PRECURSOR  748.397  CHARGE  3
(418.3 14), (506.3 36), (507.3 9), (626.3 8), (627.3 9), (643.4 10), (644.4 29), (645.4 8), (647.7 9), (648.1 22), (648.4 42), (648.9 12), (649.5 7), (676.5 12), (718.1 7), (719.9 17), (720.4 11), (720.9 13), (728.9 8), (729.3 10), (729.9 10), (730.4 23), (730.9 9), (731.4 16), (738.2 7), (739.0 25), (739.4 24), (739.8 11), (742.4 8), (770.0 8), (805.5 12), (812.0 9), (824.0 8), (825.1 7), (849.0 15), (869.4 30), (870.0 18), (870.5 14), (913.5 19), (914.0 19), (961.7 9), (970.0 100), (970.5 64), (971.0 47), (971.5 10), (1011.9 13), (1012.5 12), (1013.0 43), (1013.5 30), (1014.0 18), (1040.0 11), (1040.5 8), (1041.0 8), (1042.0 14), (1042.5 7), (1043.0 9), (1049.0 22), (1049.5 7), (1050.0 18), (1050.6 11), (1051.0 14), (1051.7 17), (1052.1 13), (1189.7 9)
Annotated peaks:
mz,ion
418.3,b1
506.3,y4
507.3,y4 iso1
627.3,y8²⁺
648.4,a3
676.5,b3
719.9,y10²⁺
742.4,parent-H2O³⁺
805.5,b4
812.0,b9²⁺
849.0,y12²⁺
869.4,b10²⁺
913.5,y13²⁺
Candidates, best first:
#1 [iTRAQ8plex]-LEEEGQSLK[iTRAQ8plex]DEMAR (0.99)
Formula: C80[13C]14H159N25[15N]2O33S; Bonds covered: 7 of 13; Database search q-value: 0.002; Protein match: Glial fibrillary acidic protein (GFAP, P14136); Position in protein: 331-344; Organism: Homo sapiens; Observed mass: 2242.169 Da; Order not shown by the fragments: G5-Q6, S7-K9, E11-R14

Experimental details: Derived from Homo sapiens. Recorded for this sample: material: brain frontal lobe extract; clinical group: non-dementia postmortem; extract: streptavidin affinity capture eluate with biotinylated somatostatin peptide baits; mixed baits: SST28, SST14, SST14Δ7–10 control. Digestion protease: trypsin. Recorded with CID fragmentation (instrument: Orbitrap Fusion ETD). Fragment m/z values are accurate only to about 0.5.